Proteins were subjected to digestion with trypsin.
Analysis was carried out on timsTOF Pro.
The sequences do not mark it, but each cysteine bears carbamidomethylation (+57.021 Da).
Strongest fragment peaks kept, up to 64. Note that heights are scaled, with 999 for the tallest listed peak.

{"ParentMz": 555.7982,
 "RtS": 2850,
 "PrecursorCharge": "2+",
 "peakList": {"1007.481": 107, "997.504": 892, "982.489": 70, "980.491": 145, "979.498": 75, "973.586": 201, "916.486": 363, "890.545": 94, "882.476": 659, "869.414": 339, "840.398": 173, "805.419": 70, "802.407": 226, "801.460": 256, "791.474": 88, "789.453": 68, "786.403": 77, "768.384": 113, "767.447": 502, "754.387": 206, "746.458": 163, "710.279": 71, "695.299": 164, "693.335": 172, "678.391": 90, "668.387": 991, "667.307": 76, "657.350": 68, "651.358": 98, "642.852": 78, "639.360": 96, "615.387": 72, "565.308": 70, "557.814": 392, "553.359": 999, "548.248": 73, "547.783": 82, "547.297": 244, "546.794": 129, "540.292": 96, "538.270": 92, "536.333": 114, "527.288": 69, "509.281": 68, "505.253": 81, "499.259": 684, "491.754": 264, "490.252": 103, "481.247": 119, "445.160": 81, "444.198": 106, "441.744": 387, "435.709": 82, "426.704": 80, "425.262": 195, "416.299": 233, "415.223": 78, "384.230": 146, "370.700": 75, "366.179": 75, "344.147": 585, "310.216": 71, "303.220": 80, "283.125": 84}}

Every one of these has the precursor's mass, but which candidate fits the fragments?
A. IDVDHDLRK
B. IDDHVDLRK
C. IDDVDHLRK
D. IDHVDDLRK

Option C.

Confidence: 0.99
Fragment assignments: b3 = 344.147, int DHL = 366.179, y6++ = 384.230, y3 = 416.299, y7++ = 441.744, int DDVD = 445.160, y8-H2O++ = 490.252, y8++ = 499.259, y4-NH3 = 536.333, precursor-H2O++ = 546.794, y4 = 553.359, y5-NH3 = 651.358, a6 = 667.307, y5 = 668.387, b6 = 695.299, y6 = 767.447, y7 = 882.476, y8-H2O = 979.498, y8-NH3 = 980.491, y8 = 997.504